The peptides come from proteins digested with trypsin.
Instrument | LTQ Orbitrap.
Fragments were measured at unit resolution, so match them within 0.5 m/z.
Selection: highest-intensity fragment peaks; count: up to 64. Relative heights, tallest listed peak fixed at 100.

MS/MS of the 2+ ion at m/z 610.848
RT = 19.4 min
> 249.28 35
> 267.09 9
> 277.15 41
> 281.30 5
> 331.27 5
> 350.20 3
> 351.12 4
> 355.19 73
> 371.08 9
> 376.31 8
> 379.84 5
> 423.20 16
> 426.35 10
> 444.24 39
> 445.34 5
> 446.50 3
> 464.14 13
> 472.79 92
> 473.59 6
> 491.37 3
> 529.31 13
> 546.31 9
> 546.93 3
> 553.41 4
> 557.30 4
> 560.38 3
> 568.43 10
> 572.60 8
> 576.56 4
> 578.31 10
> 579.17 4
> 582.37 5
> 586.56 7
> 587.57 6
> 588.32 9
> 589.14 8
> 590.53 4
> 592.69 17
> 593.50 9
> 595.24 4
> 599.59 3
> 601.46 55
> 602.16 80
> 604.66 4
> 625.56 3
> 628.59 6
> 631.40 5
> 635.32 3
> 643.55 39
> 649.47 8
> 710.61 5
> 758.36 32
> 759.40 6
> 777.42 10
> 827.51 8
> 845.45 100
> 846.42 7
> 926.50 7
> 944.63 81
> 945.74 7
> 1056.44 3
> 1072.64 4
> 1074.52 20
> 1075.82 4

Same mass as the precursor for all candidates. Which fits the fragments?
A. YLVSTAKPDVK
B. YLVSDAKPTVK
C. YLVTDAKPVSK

B; YLVSDAKPTVK.

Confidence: confident
Fragment ions:
y4: 444.24
y6: 643.55
y7: 758.36
y7²⁺: 379.84
y8: 845.45
y8²⁺: 423.20
y9: 944.63
y9²⁺: 472.79
b2: 277.15
b3: 376.31
b5: 578.31
b7: 777.42
b10: 1074.52
y4-H2O: 426.35
y8-H2O: 827.51
y9-H2O: 926.50
b5-H2O: 560.38
b6-H2O: 631.40
a2: 249.28
precursor-H2O²⁺: 602.16
b5 M+1: 579.17
y9 M+1: 945.74